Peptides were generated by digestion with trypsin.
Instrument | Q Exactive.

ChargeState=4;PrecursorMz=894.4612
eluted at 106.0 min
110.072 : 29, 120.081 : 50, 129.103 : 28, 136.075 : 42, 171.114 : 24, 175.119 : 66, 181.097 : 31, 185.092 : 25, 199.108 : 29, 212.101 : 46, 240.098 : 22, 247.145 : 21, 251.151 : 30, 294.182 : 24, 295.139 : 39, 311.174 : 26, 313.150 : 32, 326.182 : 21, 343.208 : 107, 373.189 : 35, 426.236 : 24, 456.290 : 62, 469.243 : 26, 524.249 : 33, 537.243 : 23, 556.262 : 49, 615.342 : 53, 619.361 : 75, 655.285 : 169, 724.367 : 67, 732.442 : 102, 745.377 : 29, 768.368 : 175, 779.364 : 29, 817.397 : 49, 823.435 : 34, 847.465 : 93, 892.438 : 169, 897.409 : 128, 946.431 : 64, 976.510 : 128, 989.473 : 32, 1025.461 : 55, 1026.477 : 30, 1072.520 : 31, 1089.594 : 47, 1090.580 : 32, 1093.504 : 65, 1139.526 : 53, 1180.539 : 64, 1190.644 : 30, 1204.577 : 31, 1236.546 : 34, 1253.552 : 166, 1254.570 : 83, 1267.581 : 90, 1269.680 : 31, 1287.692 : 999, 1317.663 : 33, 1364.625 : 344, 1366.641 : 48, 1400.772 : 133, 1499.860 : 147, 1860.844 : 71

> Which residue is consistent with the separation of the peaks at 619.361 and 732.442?
They sit 113.081 apart, and that matches leucine or isoleucine (L/I) (residue mass 113.084).

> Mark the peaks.
175.119 y1+ +R, 343.208 y3+ +PA, 456.290 y4+ +L, 619.361 y5+ +Y, 732.442 y6+ +L, 847.465 y7+ +D, 976.510 y8+ +E, 1089.594 y9+ +I, 1190.644 y10+ +T, 1287.692 y11+ +P, 1400.772 y12+ +L, 1499.860 y13+ +V, 251.151 b2+ +HL, 524.249 b5+ +DSA, 655.285 b6+ +M, 768.368 b7+ +L, 897.409 b8+ +E, 1025.461 b9+ +Q, 1139.526 b10+ +N, 1253.552 b11+ +N, 326.182 y3-NH3+, 1269.680 y11-H2O+, 1236.546 b11-NH3+, 1860.844 b18-NH3+, 171.114 int. PT-CO, 181.097 int. PT-H2O, 185.092 int. PS, 199.108 int. PT, 212.101 int. NP, 556.262 int. PTIED, 110.072 imm H, 136.075 imm Y

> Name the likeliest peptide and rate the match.
HLDSAMLEQNNPSATGPNVVVLPTIEDLYLPAR
How sure: firm, 99%

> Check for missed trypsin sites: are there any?
None were missed.

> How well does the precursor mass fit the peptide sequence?
Taking 894.4607 as the calculated m/z, the error equals +0.5 ppm.

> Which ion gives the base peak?
That's y11+ at m/z 1287.692, in other words the last 11 residues (PTIEDLYLPAR), charge 1+.